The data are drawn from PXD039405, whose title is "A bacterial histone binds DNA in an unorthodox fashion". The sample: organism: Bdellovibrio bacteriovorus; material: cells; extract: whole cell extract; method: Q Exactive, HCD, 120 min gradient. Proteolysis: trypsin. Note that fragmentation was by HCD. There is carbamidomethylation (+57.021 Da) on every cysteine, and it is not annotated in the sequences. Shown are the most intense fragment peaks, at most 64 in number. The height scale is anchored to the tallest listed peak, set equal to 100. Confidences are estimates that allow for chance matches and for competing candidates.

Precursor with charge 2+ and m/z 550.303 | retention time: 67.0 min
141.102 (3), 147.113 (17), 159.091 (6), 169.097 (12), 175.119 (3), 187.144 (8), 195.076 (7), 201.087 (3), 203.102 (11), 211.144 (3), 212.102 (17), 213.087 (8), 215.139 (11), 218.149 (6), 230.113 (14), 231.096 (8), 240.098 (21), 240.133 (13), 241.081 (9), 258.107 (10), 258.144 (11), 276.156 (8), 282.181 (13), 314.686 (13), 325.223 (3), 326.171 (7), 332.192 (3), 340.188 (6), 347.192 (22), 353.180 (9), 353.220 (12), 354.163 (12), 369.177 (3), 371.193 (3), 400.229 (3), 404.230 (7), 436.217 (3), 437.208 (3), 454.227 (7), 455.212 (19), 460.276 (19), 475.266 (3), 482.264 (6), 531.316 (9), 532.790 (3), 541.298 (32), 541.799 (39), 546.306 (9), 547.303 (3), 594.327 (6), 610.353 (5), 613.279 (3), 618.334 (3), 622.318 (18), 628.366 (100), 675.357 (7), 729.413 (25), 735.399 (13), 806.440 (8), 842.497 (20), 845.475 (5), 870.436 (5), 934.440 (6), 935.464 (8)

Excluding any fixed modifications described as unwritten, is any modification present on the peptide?
No, none to report.

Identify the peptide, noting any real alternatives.
QELTPALAEK (0.99)

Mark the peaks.
141.10 is internal PA-CO | 147.11 is y1+ | 169.10 is internal PA | 187.14 is internal LT-CO | 201.09 is internal AE | 215.14 is internal LT | 230.11 is a2+ | 240.10 is b2-H2O+ | 241.08 is b2-NH3+ | 258.11 is b2+ | 258.14 is y2-H2O+ | 276.16 is y2+ | 282.18 is internal PAL | 314.69 is y6++ | 347.19 is y3+ | 353.18 is b3-H2O+ | 353.22 is internal PALA | 354.16 is b3-NH3+ | 371.19 is b3+ | 454.23 is b4-H2O+ | 455.21 is b4-NH3+ | 460.28 is y4+ | 482.26 is internal PALAE | 531.32 is y5+ | 541.30 is prec-H2O++ | 541.80 is prec-H2O++ isotope | 610.35 is y6-H2O+ | 622.32 is b6-H2O+ | 628.37 is y6+ | 729.41 is y7+ | 735.40 is b7-H2O+ | 806.44 is b8-H2O+ | 842.50 is y8+

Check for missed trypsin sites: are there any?
None present.

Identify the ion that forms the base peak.
Peak at m/z 628.366, assigned y6+: the last 6 residues (PALAEK), charge 1+.